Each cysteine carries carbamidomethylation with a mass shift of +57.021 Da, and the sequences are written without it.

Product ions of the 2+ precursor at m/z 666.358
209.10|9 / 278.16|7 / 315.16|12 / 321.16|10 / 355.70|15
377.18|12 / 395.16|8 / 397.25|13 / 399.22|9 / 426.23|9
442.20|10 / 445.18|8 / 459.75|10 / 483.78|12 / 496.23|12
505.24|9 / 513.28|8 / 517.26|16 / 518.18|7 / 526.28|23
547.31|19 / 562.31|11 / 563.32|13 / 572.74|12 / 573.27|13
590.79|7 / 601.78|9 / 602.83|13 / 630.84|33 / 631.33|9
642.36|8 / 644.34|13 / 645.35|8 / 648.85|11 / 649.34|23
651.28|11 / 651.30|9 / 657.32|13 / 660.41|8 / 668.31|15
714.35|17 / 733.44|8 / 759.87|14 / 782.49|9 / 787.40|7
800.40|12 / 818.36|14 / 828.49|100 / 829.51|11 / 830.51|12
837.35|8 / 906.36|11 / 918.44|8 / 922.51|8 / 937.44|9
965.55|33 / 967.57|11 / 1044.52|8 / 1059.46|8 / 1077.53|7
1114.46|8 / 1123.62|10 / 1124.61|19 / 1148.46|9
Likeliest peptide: AHGTHPAISTLAR
Estimated confidence: secure, 99%
Other candidates: none in contention
Elemental formula: C57H94N20O17 | Monoisotopic mass: 1330.7106 Da | Share of listed intensity explained: 25% | Backbone bonds with an ion: 6 of 12 | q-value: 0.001 | Protein's organism: Homo sapiens
Assignments: 828.49 = y8, 965.55 = y9, 630.84 = y12 2+, 547.31 = y5, 562.31 = y11 2+, 1123.62 = y11, 660.41 = y6

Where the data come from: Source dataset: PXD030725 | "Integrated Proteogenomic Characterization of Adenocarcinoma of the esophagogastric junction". Organism: Homo sapiens. Experimental condition: material: esophagogastric junction tissue. Protease: trypsin. The mass spectrometer used for acquisition was autoflex.